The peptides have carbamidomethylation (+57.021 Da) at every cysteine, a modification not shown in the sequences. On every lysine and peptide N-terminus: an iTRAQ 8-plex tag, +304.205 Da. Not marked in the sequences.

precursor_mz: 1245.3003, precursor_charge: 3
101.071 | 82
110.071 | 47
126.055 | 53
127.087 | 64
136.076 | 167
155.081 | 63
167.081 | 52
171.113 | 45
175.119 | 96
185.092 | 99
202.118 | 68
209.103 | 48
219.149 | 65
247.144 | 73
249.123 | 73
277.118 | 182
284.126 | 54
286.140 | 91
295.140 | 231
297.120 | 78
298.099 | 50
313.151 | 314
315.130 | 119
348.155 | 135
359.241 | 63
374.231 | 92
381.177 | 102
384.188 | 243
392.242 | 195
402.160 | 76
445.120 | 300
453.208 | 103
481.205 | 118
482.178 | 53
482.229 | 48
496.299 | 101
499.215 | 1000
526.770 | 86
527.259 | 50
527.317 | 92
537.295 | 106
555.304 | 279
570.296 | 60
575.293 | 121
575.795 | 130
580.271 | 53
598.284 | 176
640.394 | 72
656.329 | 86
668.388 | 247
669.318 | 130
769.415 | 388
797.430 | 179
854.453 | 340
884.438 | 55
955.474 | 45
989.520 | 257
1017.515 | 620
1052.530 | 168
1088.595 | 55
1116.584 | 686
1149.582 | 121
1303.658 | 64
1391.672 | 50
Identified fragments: y1 = 175.119, y3 = 359.241, y4 = 496.299, y5 = 656.329, y6 = 769.415, y7 = 884.438, y8 = 955.474, y9 = 1052.530, y9^2 = 526.770, y10 = 1149.582, y10^2 = 575.293, y12 = 1303.658, b1 = 392.242, b2 = 555.304, b3 = 668.388, b4 = 797.430, b5 = 854.453, b6 = 1017.515, b7 = 1116.584, b2-H2O = 537.295, a2 = 527.317, a3 = 640.394, a6 = 989.520, a7 = 1088.595, internal GP-CO = 127.087, internal GP = 155.081, internal PS-H2O = 167.081, internal VA = 171.113, internal PS = 185.092, internal HA = 209.103, internal VF-CO = 219.149, internal VF = 247.144, internal FE-CO = 249.123, internal FE = 277.118, internal PAD = 284.126, internal ADV = 286.140, internal PSQ-H2O = 295.140, internal CH = 298.099, internal PSQ = 313.151, internal QAD = 315.130, internal FEA = 348.155, internal PPAD = 381.177, internal PSQA = 384.188, internal SQAD = 402.160, internal PSQAD = 499.215, internal PSQADV = 598.284, imm. Q = 101.071, imm. H = 110.071, imm. Y = 136.076, y10^2 13C = 575.795
Likeliest peptide: SYIEGYVPSQADVAVFEAISGPPPADLCHALR, high, 99%
Modified residues: only the fixed ones
Molecular formula: C161[13C]7H257N42[15N]O51S
Monoisotopic mass: 3732.8765 Da
Intensity explained: 87%
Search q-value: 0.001
From protein: Elongation factor 1-beta (Eef1b2, A6IPG1)
Location: 23-54
Neutral mass: 3732.879 Da
Residues whose order the peaks leave open: P8-S20, G21-P22, A30-L31

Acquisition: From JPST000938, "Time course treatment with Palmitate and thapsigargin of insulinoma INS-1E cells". Source organism: Rattus rattus. Conditions of this sample: material: INS-1E insulinoma cells; strain: INS-1E. The proteins underwent trypsin digestion. Tandem mass spectra were obtained on LTQ Orbitrap Velos by means of HCD fragmentation.